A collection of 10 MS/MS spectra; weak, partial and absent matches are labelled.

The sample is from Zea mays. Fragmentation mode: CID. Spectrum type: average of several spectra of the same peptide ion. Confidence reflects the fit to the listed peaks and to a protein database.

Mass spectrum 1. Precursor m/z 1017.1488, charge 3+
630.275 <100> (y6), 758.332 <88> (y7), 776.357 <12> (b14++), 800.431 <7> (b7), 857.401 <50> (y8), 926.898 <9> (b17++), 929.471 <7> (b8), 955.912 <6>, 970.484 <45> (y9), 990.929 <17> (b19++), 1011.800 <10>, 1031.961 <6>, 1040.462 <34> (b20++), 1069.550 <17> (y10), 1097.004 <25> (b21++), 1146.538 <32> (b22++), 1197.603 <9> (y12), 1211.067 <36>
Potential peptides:
1) GQRPVYVEYGMDGVGDEGAVLVQPDADGR (high)
Elemental formula: C130H201N37O46S
Monoisotopic mass: 3048.4247 Da
Residues the ladder does not order: G1-V7, Y9-V14, G15-E17, G18-A19, P24-R29

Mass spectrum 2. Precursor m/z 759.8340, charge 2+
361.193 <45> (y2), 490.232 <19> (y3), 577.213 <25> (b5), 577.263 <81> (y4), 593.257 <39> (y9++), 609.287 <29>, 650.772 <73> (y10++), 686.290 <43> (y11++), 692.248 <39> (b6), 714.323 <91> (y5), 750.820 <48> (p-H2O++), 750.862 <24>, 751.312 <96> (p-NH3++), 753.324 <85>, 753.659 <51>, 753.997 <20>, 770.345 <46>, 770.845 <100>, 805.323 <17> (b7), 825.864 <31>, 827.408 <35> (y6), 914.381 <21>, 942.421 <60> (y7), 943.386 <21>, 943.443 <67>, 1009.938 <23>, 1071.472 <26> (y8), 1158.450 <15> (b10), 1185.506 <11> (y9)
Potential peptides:
1) FADNEDLHSEWR (very high)
Elemental formula: C66H91N19O23
Monoisotopic mass: 1517.6535 Da
Residues the ladder does not order: W11-R12

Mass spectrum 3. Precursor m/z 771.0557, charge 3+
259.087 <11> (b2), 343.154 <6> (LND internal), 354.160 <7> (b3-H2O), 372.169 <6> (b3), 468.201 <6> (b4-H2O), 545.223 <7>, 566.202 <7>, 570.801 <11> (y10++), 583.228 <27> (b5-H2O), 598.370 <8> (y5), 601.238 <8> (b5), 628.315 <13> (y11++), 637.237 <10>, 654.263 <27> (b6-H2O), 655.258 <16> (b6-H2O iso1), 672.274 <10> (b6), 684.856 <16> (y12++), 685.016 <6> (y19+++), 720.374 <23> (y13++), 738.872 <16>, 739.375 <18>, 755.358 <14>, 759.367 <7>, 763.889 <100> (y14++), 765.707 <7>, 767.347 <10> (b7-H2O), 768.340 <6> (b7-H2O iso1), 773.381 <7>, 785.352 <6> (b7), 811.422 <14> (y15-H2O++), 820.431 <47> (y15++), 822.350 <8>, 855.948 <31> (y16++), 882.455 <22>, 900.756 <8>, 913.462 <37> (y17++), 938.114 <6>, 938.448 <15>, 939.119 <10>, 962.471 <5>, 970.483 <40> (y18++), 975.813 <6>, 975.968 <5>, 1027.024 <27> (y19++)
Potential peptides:
1) EELNDAISALDGQELDGRPLR (very high)
Elemental formula: C96H159N29O37
Monoisotopic mass: 2310.1452 Da
Residues the ladder does not order: G12-D16, G17-R21

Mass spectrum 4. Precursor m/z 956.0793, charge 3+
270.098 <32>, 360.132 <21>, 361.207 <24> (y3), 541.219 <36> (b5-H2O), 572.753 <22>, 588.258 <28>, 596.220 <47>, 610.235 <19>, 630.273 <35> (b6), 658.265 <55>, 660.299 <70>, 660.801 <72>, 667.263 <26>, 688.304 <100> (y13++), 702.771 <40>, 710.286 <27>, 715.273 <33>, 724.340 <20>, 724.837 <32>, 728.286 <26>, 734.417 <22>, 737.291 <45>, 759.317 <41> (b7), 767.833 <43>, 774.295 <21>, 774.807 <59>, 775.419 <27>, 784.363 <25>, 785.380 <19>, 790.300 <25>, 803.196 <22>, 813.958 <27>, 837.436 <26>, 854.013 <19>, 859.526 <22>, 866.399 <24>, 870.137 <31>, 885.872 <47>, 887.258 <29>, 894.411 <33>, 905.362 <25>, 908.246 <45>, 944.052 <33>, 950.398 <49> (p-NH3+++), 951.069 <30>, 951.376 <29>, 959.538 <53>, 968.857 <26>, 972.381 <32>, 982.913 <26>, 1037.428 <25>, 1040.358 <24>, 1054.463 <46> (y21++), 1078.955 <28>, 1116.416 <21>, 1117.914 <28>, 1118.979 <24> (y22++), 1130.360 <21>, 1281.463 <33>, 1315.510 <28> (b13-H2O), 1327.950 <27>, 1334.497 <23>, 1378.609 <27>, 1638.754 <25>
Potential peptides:
1) ETQEAAEGSEETASAGPDEEDTTAVDVK (low)

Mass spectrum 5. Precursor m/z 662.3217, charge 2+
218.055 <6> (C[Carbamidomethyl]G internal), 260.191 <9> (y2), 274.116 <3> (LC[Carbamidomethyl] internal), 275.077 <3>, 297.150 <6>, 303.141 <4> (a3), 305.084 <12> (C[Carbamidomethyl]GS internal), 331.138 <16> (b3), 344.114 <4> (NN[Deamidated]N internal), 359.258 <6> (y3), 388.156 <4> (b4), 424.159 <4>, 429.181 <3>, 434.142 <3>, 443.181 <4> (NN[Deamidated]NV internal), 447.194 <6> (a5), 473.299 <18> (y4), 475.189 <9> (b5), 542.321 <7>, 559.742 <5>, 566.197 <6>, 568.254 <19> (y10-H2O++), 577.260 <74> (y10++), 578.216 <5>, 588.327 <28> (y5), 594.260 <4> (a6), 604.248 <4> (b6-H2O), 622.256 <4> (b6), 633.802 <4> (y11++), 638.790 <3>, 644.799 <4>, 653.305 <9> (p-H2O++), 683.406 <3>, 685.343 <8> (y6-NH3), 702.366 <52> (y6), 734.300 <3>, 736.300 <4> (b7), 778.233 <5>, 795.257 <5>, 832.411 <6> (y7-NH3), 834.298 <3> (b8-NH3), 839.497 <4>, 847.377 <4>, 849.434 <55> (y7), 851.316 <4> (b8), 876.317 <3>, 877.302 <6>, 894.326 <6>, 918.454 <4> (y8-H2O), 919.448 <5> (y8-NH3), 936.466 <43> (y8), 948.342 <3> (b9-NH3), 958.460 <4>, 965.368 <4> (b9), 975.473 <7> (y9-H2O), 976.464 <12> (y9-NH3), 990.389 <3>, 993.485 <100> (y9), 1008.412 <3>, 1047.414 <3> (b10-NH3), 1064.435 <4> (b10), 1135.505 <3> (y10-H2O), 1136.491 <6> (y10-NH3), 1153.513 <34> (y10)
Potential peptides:
1) GLC[Carbamidomethyl]GSFNN[Deamidated]NVLK (very high)
Elemental formula: C56H90N16O19S
Monoisotopic mass: 1322.6289 Da
Residues the ladder does not order: L11-K12

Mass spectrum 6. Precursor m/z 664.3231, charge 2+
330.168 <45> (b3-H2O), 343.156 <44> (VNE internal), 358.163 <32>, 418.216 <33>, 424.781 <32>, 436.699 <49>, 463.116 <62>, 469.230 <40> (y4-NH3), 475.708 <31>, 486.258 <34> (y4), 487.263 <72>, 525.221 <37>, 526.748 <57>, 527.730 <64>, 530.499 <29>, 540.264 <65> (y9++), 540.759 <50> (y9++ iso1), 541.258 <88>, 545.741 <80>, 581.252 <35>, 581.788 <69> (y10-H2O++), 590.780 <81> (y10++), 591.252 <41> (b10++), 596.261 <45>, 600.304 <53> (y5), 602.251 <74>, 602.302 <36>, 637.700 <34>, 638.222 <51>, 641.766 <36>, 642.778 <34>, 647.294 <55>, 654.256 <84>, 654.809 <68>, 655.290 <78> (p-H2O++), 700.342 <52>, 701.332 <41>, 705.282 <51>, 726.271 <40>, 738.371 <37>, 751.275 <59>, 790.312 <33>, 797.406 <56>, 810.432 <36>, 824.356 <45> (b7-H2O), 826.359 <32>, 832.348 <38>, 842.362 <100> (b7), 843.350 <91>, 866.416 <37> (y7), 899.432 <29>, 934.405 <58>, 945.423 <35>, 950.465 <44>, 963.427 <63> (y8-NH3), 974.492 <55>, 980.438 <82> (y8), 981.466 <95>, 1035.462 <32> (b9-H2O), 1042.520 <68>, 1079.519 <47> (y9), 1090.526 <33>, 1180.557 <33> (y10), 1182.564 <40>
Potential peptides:
1) FTVNEHNPNQK (very high)
Elemental formula: C57H86N18O19
Monoisotopic mass: 1326.6317 Da
Residues the ladder does not order: E5-H6, P8-Q10

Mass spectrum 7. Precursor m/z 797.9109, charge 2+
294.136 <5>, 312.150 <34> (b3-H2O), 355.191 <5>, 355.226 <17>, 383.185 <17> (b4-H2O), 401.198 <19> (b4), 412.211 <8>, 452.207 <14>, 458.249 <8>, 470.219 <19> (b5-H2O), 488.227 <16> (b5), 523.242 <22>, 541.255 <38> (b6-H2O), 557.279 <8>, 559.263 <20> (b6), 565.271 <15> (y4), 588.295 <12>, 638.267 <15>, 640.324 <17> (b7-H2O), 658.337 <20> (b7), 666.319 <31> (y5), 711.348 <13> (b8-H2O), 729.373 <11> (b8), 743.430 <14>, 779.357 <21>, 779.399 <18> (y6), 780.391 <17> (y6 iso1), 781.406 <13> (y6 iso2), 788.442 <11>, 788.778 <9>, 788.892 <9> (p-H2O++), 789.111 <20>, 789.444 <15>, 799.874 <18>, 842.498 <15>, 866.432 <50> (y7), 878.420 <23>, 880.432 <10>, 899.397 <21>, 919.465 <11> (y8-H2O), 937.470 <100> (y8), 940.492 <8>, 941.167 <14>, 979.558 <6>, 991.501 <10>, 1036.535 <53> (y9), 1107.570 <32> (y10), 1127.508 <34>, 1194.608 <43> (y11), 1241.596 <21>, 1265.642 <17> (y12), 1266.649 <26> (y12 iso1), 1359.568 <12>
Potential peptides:
1) ETVASAVASLTTWMK (very high)
Elemental formula: C70H115N17O23S
Monoisotopic mass: 1593.8072 Da
Residues the ladder does not order: E1-V3, T12-K15

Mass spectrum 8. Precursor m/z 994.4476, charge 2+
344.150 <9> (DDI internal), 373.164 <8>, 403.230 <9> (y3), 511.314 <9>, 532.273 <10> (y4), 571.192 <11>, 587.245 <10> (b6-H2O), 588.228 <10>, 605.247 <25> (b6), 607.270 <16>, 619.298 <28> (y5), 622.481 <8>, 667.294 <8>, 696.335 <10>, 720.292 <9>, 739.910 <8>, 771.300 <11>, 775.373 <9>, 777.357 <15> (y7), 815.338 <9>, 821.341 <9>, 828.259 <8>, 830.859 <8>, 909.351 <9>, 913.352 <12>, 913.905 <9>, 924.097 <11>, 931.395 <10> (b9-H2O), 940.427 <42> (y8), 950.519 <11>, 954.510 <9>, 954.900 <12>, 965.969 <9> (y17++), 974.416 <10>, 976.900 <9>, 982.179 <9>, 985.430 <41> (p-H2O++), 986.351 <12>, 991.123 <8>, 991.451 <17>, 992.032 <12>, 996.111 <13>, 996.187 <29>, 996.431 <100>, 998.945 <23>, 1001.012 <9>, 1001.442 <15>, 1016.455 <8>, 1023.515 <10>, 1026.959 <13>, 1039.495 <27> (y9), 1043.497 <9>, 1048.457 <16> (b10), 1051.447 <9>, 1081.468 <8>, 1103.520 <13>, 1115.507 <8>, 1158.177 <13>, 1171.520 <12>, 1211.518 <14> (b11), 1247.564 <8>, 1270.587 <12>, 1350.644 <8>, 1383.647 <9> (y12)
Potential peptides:
1) GDDIGFNTEVYSASEIDR (high)
Elemental formula: C84H126N22O34
Monoisotopic mass: 1986.8807 Da
Residues the ladder does not order: D2-F6, N7-E9, S12-A13, I16-R18

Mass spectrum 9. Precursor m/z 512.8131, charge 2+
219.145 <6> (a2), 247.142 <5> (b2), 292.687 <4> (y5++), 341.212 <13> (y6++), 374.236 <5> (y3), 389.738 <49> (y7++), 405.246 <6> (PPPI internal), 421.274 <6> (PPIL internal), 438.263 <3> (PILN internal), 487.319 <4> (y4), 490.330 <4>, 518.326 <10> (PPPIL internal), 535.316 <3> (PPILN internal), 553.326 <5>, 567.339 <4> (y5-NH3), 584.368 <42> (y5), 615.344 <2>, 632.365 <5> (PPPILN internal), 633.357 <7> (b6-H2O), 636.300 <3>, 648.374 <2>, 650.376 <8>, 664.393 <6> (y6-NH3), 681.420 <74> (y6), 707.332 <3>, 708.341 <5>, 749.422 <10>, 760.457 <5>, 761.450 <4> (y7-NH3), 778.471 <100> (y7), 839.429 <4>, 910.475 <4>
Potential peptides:
1) FVPPPILNK (very high)
Elemental formula: C51H81N11O11
Monoisotopic mass: 1023.6117 Da
Residues the ladder does not order: F1-V2, L7-K9

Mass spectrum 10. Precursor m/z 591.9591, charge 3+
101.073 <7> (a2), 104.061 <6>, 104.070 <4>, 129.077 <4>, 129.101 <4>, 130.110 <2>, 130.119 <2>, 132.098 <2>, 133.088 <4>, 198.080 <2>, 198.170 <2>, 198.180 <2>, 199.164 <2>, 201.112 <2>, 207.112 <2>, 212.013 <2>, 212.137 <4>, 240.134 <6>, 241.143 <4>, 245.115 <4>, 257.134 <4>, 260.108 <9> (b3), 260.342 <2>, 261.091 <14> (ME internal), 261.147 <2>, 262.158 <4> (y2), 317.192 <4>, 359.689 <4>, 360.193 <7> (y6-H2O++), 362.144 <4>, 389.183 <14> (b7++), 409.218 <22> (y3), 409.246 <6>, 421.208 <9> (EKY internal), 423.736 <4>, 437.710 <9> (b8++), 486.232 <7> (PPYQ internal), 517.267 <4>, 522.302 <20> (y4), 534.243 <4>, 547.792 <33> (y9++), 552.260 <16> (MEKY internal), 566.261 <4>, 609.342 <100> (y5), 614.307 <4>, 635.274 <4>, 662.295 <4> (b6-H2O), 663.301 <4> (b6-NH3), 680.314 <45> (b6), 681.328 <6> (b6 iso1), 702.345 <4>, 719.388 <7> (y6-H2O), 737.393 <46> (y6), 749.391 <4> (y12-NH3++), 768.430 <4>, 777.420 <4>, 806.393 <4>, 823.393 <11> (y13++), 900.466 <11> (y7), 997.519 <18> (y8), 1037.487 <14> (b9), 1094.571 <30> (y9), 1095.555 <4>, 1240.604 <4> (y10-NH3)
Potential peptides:
1) GAMEKYPPYQSIFSR (very high)
Elemental formula: C81H120N20O23S
Monoisotopic mass: 1772.8556 Da
Residues the ladder does not order: G1-A2, E4-Y6, S14-R15